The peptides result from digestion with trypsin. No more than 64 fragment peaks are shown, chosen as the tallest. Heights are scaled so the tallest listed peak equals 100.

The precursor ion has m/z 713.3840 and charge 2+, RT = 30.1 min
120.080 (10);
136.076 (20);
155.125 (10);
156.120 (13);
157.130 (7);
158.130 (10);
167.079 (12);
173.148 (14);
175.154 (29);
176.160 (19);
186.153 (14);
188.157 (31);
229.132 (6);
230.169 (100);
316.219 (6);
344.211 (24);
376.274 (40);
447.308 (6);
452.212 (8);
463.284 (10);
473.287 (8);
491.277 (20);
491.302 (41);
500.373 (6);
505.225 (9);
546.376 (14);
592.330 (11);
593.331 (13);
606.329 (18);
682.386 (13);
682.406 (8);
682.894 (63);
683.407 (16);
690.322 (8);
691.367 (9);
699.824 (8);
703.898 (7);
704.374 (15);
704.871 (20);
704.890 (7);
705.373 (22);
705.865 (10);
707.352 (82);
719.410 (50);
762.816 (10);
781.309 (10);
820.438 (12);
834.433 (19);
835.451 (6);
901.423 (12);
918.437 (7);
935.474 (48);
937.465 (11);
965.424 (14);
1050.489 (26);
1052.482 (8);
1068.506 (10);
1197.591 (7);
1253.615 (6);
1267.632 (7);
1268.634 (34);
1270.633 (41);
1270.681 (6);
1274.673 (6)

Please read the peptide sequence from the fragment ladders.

The uncharged mass of the precursor at m/z 713.3840 (2+) is 1424.753 Da.

y series read C-terminus first; origin at water plus a proton (19.018):
y1 376.274: +357.256 = K(+229.16)
y2 491.302: +115.028 = D
y3 606.329: +115.027 = D
y4 719.410: +113.081 = L/I
y5 834.433: +115.023 = D
From the end of the y ladder to the whole peptide (MH+): 591.33 = a stretch that the mass alone does not identify

b-ion ladder, read starting at the N-terminus, from a single proton (1.007):
b1 344.211: +343.204 = N with the terminal +229.16
b2 491.277: +147.066 = F
b3 592.330: +101.053 = T
b4 707.352: +115.022 = D
b5 820.438: +113.086 = L/I
b6 935.474: +115.036 = D
b7 1050.489: +115.015 = D
Delta mass, final b ion to full peptide (MH+ minus water): 357.26 = K(+229.16)

Record: peptide (+229.16)-NFTDIDDK(+229.16), matched; mass 1424.755 Da, calculated. The mass differences alone cannot distinguish L from I.

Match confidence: 0.99
Fragment matches:
* 376.274 = y1
* 491.302 = y2
* 606.329 = y3
* 719.410 = y4
* 834.433 = y5
* 344.211 = b1
* 491.277 = b2
* 592.330 = b3
* 707.352 = b4
* 820.438 = b5
* 935.474 = b6
* 1050.489 = b7
* 473.287 = y2-H2O
* 690.322 = b4-NH3
* 918.437 = b6-NH3
* 316.219 = a1
* 463.284 = a2
* 704.374 = precursor-H2O^2+
* 704.871 = precursor-NH3^2+
* 120.080 = immonium F
* 230.169 = whole tag
* 705.373 = precursor-NH3^2+ isotope